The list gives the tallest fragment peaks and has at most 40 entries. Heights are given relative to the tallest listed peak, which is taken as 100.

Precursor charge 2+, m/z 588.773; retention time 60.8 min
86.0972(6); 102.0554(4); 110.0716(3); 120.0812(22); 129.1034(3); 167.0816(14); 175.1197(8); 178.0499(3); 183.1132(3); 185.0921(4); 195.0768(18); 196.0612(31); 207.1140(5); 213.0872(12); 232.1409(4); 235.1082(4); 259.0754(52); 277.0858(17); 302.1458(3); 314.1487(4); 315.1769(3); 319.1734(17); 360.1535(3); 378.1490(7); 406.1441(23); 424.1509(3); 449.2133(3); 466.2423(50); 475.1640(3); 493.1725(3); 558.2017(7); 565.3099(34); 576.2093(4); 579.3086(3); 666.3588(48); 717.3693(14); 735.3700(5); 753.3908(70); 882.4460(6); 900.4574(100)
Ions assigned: y1+ = 175.12; y2+ = 232.14; y3+ = 319.17; y4+ = 466.24; y5+ = 565.31; y6+ = 666.36; y7+ = 753.39; y8+ = 900.46; b2+ = 277.09; b3+ = 424.15; y3-NH3+ = 302.15; y4-NH3+ = 449.21; y8-H2O+ = 882.45; b2-CH4SO+ = 213.09; b2-H2O+ = 259.08; b3-CH4SO+ = 360.15; b3-H2O+ = 406.14; b4-H2O+ = 493.17; a1+ = 102.06; internal-FS-CO = 207.11; internal-FS = 235.11; Imm-F = 120.08
Potential peptides:
1. EM(ox)FSTVFSGR (confidence 0.99)
PTMs: oxidation on M2
Matched intensity: 79%
Bonds covered: 8 of 9
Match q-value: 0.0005
From protein: V-type proton ATPase 116 kDa subunit a 1 (ATP6V0A1, Q93050)
Residues: 438-447
Order taken from the database: E1-M2

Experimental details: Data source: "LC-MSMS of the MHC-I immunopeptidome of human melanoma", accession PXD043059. The sample under study is from Homo sapiens. Recorded for this sample: extract: MHC class I immunoprecipitated peptides. No digest: the peptides were measured without adding a protease. Instrument: orbitrap.